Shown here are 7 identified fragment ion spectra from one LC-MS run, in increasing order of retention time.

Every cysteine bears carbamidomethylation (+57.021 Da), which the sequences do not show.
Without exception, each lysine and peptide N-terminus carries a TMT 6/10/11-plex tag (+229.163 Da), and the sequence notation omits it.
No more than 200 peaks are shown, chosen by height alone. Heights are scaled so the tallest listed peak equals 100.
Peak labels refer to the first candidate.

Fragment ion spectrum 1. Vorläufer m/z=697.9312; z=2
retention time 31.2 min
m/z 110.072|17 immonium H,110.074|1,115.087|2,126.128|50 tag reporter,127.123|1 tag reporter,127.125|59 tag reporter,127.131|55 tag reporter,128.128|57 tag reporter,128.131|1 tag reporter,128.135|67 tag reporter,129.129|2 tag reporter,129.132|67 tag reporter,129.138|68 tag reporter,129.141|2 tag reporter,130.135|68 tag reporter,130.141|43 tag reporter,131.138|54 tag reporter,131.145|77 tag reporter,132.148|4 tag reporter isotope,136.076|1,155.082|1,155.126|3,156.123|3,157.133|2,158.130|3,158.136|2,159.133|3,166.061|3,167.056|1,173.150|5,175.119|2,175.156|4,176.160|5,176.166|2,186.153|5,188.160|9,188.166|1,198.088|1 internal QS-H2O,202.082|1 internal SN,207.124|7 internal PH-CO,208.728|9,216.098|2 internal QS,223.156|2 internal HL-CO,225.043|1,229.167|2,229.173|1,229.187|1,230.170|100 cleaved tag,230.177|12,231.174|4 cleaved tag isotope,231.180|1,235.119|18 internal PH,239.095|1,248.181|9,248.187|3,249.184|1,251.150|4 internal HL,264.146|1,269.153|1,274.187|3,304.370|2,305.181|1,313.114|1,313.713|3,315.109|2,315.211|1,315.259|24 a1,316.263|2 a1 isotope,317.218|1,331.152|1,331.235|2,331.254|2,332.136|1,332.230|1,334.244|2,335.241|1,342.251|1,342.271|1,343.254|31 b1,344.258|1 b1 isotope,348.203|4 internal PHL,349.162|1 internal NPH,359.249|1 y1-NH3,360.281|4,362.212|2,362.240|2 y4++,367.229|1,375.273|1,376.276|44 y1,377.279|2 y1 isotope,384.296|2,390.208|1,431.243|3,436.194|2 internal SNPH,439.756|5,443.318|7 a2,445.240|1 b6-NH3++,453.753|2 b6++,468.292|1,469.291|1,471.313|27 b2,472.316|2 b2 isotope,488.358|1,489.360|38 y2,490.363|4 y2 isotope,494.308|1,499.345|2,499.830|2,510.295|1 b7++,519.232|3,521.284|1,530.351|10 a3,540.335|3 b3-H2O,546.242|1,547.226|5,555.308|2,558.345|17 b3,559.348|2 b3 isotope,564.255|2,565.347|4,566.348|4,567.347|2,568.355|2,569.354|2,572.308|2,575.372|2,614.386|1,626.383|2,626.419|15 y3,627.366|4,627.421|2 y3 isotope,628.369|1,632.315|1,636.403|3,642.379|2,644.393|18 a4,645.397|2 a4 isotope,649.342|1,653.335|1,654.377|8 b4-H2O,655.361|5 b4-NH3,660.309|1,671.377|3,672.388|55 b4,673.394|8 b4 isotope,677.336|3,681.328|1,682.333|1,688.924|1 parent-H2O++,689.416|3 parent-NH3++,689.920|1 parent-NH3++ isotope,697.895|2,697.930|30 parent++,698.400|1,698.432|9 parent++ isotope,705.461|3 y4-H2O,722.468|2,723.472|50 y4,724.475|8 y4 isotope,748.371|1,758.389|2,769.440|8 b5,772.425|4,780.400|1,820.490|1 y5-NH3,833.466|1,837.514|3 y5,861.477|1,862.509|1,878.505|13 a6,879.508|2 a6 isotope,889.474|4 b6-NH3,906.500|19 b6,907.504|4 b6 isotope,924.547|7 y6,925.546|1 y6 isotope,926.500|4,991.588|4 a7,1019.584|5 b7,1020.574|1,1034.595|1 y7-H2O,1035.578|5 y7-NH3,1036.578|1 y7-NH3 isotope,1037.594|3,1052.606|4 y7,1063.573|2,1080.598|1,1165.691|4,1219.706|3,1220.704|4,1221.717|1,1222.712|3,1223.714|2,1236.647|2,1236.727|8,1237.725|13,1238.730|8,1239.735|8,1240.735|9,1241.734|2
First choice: LQSNPHLK, near certain, 99%
Mods: only the fixed ones
Calculated monoisotopic mass: 1393.8447 Da
Bond coverage: 7 of 7
Taxon: Homo sapiens

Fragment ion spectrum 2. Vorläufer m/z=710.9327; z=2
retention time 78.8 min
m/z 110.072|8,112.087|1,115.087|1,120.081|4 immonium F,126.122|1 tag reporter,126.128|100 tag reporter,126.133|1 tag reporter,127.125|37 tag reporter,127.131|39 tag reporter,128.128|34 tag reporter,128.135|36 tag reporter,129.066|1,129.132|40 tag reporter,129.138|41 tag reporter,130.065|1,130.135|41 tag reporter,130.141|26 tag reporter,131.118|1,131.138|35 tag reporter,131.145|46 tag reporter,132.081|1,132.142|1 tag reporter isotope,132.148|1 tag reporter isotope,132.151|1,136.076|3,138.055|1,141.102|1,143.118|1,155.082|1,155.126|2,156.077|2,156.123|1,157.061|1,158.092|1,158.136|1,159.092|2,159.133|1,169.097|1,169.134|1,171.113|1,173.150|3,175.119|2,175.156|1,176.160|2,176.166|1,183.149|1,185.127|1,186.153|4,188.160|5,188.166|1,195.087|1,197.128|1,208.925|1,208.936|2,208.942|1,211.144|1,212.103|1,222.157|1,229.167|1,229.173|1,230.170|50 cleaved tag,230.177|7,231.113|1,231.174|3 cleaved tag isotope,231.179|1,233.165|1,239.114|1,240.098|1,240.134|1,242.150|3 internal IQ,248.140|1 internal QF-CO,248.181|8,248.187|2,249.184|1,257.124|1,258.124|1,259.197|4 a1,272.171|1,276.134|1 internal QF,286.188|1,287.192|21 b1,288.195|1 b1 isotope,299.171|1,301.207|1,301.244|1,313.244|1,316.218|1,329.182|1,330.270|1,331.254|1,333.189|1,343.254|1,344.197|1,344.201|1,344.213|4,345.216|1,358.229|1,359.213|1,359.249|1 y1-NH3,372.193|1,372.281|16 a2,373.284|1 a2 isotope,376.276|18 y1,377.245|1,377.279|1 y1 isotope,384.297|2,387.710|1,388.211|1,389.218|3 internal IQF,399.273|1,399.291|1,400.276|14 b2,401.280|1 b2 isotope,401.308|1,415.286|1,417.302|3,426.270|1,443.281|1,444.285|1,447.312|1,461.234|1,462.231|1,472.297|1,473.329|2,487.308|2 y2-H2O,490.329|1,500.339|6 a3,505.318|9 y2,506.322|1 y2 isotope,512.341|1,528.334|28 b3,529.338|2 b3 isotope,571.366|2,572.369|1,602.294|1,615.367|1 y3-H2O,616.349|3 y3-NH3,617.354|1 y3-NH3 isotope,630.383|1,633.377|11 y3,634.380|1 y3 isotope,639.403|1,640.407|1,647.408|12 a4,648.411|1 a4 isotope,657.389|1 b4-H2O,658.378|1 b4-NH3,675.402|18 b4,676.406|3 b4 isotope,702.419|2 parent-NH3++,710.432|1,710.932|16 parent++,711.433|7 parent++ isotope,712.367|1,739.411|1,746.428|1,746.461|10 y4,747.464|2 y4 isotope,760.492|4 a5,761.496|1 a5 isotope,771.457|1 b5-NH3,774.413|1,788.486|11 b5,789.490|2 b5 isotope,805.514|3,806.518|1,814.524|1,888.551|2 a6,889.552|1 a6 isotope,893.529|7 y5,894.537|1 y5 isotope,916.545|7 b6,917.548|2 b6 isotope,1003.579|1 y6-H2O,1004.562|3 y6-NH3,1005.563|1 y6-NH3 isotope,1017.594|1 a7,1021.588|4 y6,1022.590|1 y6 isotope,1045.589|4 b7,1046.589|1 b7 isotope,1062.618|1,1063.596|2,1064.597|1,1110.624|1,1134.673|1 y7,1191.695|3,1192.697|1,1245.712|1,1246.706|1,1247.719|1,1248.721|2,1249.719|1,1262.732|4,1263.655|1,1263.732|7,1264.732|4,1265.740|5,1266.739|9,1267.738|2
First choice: GIQFLQEK, near certain, 99%
Mods: only the fixed ones
Calculated monoisotopic mass: 1419.8491 Da
Bond coverage: 7 of 7
Taxon: Homo sapiens

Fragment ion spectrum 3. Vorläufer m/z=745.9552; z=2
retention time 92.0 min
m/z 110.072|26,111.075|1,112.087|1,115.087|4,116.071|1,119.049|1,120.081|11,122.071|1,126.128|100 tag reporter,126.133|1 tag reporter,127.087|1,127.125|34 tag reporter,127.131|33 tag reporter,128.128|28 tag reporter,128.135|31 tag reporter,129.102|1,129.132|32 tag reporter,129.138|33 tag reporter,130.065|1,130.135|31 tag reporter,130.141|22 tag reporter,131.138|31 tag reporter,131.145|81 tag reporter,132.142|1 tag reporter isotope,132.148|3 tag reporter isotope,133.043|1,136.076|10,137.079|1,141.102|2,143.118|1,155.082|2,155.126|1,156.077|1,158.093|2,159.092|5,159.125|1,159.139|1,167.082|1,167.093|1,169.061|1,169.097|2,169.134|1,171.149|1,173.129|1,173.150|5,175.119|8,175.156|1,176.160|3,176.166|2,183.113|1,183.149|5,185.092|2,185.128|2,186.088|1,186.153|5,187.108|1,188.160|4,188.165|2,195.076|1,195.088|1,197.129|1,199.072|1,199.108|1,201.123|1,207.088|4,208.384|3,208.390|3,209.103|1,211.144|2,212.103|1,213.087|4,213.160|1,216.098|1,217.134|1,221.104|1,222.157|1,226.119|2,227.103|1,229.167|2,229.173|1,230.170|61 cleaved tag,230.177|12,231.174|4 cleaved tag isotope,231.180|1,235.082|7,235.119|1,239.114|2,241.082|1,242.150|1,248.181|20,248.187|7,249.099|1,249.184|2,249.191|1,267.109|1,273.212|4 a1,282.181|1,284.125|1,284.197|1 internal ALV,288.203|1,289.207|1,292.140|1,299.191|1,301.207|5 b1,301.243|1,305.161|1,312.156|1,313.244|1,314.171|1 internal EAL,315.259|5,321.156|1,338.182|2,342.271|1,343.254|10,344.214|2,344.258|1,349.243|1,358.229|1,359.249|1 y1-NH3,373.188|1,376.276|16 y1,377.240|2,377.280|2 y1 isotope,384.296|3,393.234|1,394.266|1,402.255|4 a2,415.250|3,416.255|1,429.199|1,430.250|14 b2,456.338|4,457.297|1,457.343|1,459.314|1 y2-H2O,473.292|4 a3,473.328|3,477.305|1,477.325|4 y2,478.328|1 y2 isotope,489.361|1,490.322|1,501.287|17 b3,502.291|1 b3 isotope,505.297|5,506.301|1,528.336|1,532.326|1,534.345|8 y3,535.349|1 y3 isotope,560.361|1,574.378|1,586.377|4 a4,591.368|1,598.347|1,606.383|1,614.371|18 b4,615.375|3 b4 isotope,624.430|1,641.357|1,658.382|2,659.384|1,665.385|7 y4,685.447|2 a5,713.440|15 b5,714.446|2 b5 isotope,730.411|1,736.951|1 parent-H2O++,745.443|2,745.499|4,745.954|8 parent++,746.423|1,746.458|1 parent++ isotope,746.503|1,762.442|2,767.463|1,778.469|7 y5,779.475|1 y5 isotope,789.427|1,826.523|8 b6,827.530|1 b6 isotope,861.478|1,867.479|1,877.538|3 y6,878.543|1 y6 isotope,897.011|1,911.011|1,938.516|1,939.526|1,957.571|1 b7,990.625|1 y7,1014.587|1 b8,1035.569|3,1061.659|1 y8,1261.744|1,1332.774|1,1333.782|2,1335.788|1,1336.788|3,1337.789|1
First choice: AEALVLMGTK, near certain, 99%
Mods: only the fixed ones
Calculated monoisotopic mass: 1489.8944 Da
Bond coverage: 9 of 9
Taxon: Homo sapiens

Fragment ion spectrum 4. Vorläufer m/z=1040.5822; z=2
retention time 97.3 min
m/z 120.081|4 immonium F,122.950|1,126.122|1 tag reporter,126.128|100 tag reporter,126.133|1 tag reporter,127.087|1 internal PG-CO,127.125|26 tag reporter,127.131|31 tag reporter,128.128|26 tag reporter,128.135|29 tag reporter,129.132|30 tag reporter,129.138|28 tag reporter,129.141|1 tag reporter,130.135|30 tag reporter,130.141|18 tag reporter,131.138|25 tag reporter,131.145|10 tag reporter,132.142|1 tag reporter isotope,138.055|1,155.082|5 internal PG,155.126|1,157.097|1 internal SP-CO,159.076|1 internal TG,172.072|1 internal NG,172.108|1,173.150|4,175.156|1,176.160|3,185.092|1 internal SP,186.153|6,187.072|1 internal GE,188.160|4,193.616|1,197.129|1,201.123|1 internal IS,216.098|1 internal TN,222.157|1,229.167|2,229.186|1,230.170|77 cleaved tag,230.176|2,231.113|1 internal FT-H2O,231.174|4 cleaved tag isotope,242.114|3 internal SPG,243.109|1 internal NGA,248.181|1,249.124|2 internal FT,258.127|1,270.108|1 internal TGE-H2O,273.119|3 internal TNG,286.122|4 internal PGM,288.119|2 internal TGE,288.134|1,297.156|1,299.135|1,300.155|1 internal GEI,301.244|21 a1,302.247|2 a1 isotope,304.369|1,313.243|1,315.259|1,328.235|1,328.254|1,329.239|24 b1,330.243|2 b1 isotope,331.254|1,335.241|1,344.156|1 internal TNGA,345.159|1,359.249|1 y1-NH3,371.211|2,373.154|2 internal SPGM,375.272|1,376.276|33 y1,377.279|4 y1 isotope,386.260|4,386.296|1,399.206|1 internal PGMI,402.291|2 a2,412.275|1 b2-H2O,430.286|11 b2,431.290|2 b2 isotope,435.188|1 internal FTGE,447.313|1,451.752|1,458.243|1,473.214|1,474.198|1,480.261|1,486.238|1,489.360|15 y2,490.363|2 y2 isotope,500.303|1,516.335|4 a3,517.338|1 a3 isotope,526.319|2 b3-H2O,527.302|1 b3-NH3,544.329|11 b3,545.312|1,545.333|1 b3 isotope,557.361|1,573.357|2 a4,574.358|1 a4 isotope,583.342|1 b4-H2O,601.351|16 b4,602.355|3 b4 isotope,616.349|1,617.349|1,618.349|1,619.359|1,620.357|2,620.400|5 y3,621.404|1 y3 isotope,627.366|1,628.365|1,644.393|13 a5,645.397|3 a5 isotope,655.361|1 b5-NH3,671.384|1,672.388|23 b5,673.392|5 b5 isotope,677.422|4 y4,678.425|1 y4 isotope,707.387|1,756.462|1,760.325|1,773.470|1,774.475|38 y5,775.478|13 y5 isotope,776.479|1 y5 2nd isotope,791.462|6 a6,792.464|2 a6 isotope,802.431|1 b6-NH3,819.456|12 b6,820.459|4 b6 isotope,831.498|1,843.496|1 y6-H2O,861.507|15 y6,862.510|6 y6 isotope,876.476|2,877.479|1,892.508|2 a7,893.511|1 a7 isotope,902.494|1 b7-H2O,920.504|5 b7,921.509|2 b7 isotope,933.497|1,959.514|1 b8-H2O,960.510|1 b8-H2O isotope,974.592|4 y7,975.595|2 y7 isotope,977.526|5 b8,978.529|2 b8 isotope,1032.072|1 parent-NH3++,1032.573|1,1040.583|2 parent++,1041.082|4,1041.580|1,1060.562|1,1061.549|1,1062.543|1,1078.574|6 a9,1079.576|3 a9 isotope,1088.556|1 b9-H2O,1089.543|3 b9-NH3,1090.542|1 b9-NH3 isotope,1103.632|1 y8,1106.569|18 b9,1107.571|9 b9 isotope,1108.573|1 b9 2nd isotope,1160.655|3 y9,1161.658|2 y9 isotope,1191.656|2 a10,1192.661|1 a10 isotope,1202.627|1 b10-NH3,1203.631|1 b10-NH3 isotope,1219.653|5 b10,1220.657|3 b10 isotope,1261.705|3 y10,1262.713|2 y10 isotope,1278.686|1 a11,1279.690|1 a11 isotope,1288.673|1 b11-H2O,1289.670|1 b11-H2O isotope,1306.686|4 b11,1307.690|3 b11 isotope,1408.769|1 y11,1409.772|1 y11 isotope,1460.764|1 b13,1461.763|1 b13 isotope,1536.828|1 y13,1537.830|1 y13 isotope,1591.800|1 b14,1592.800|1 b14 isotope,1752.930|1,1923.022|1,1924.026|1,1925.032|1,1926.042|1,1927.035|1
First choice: VTNGAFTGEISPGMIK, near certain, 99%
Mods: only the fixed ones
Calculated monoisotopic mass: 2079.1440 Da
Bond coverage: 15 of 15
Taxon: Homo sapiens

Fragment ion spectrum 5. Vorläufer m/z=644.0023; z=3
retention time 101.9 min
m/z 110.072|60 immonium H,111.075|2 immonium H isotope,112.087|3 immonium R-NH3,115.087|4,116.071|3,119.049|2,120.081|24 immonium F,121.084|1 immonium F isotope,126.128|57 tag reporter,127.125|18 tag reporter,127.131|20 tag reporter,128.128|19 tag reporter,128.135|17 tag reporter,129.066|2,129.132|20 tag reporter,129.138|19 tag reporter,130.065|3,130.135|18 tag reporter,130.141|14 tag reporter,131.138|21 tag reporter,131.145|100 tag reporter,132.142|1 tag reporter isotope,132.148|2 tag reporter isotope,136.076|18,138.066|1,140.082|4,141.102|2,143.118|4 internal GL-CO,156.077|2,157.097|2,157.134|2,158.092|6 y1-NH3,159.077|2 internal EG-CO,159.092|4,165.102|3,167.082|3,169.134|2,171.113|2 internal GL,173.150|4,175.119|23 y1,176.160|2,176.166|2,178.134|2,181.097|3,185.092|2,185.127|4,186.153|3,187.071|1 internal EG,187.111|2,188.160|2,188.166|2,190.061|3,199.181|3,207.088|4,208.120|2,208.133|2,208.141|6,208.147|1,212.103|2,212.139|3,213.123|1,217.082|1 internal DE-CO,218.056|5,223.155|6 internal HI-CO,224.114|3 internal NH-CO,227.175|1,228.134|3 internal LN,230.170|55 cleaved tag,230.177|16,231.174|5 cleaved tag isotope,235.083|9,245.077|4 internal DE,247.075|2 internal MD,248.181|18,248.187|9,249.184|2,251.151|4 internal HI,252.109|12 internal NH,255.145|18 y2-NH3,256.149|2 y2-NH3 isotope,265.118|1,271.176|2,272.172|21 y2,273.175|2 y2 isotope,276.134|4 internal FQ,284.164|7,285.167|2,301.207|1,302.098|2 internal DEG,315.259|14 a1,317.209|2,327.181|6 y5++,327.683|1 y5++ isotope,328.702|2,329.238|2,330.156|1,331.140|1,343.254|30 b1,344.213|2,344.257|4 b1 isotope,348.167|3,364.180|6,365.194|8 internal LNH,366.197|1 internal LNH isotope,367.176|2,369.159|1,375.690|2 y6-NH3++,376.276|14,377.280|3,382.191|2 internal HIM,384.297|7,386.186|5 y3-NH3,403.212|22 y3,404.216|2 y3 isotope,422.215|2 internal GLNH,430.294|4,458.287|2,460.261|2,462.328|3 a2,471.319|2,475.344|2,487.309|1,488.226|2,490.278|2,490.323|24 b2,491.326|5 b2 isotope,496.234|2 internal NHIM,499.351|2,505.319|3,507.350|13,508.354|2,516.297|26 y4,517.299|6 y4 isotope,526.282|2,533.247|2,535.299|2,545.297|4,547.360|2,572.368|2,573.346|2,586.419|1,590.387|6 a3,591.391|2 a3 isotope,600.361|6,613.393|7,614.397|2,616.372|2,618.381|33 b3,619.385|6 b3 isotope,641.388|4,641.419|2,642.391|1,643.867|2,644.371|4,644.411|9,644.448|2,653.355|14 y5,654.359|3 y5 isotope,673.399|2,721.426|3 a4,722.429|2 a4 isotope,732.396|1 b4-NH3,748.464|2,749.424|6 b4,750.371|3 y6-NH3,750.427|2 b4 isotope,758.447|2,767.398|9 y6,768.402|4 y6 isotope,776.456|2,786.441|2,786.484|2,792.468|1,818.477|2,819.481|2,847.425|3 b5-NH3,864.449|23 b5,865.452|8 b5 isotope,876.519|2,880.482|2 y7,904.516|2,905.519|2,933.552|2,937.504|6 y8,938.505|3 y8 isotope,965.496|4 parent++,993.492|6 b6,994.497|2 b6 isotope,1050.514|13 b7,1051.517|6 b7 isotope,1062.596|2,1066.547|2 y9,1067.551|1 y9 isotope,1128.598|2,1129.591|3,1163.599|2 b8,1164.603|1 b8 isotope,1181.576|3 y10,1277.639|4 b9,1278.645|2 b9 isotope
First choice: IFQMDEGLNHIMPR, near certain, 99%
Mods: only the fixed ones
Calculated monoisotopic mass: 1928.9804 Da
Bond coverage: 13 of 13
Taxon: Homo sapiens

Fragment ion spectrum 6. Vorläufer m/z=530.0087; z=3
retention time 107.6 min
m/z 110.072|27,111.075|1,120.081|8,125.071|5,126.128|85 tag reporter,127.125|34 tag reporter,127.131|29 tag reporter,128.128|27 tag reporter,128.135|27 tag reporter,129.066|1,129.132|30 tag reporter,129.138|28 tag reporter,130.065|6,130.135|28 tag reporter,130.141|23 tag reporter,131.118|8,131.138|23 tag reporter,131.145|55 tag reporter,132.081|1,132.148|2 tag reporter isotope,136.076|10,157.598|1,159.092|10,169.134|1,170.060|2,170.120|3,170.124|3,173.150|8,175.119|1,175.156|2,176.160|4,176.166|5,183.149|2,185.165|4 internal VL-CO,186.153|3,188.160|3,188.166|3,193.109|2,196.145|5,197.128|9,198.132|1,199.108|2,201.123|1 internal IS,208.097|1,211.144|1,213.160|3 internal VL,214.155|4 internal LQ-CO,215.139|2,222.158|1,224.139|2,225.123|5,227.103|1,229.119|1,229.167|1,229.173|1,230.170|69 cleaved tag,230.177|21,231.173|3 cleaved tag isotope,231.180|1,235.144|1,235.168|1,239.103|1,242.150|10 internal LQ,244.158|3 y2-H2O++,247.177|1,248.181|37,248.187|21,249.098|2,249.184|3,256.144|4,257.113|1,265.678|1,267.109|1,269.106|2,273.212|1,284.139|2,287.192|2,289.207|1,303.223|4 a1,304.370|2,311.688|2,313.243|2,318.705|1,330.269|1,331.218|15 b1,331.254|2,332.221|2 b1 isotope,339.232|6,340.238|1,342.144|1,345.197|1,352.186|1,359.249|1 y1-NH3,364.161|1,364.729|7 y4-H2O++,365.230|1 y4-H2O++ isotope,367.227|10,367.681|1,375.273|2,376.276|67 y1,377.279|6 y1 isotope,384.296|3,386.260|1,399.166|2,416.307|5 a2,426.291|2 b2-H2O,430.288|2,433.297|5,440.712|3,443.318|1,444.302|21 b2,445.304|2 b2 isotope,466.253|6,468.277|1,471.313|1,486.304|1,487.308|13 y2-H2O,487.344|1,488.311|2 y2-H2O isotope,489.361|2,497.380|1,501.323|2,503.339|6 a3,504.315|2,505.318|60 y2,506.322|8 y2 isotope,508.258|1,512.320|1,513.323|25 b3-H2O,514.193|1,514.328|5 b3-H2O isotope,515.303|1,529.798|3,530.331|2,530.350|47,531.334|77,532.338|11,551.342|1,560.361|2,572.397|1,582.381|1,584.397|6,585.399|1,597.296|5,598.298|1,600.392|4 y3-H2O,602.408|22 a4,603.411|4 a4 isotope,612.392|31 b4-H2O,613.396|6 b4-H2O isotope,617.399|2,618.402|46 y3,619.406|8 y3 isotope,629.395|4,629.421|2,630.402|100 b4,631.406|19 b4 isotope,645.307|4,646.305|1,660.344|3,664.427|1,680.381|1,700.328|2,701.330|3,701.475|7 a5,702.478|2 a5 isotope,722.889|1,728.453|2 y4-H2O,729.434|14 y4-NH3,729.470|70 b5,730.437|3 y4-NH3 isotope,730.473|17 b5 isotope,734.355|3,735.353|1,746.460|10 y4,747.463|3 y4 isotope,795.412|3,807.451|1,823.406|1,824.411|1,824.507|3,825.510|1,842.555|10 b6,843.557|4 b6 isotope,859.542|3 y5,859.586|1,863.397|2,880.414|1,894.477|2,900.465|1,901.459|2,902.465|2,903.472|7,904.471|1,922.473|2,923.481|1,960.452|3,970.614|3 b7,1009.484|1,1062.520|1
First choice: TISVVLQLEK, near certain, 99%
Mods: only the fixed ones
Calculated monoisotopic mass: 1587.0013 Da
Bond coverage: 8 of 9
Taxon: Homo sapiens

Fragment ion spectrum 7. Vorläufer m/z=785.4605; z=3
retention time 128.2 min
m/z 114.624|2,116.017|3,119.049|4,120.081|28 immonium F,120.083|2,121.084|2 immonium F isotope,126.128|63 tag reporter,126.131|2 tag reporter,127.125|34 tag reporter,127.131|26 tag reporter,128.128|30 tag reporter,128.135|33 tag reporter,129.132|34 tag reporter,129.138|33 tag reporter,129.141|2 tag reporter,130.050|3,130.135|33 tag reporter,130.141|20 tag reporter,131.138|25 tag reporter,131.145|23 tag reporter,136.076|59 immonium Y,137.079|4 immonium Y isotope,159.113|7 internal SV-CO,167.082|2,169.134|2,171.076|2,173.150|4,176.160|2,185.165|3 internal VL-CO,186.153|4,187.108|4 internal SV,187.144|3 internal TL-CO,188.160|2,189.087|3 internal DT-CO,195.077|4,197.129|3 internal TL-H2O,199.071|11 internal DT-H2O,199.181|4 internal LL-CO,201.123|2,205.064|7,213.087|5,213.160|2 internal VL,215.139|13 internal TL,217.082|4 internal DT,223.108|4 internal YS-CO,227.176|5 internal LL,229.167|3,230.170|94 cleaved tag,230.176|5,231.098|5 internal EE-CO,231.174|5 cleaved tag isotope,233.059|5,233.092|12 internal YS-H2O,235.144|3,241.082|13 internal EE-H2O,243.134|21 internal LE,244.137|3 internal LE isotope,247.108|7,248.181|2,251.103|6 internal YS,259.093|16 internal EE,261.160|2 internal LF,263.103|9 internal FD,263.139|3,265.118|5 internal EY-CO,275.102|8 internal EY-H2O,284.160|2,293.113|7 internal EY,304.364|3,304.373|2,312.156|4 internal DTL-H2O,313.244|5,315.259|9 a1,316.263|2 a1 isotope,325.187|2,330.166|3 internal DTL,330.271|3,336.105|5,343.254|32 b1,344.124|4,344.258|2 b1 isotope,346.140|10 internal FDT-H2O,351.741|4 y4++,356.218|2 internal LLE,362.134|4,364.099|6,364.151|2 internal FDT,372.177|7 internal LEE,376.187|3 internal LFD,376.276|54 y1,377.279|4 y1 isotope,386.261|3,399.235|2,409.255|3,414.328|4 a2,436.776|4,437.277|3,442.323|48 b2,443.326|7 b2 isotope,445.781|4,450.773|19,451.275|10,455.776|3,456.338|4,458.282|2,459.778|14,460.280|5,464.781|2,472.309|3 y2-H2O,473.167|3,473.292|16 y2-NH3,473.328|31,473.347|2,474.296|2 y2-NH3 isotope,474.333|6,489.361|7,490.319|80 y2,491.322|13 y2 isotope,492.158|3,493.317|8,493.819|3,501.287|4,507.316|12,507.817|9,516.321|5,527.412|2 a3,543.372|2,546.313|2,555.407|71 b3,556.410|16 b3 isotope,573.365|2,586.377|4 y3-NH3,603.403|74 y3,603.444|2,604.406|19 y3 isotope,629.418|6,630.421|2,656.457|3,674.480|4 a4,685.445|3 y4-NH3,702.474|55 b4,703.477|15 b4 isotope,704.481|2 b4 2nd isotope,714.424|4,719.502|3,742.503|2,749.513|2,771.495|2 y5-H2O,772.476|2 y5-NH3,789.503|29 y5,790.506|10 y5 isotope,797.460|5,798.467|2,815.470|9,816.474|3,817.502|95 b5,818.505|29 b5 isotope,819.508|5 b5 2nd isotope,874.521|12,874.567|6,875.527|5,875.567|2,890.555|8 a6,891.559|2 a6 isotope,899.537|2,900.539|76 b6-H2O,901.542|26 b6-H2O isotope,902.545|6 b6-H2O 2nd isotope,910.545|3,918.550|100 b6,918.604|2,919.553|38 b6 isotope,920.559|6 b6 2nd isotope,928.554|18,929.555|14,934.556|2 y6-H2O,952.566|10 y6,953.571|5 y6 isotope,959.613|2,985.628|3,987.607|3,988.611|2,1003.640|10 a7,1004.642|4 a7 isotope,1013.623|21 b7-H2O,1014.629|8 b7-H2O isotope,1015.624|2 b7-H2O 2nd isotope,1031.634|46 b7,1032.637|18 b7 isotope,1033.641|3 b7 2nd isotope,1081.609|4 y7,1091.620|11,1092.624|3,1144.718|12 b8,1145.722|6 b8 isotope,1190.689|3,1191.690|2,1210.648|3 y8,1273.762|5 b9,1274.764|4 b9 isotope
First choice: IVLFDTLLEEYSVLNK, near certain, 99%
Mods: only the fixed ones
Calculated monoisotopic mass: 2353.3550 Da
Bond coverage: 15 of 15
Taxon: Homo sapiens

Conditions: This sample is of Homo sapiens origin. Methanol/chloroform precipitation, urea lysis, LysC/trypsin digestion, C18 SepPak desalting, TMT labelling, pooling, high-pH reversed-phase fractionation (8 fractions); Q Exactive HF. The sample: run type: fraction series; material: cells; fraction: 6. Digest: trypsin. Spectra were recorded on Q Exactive HF using HCD fragmentation.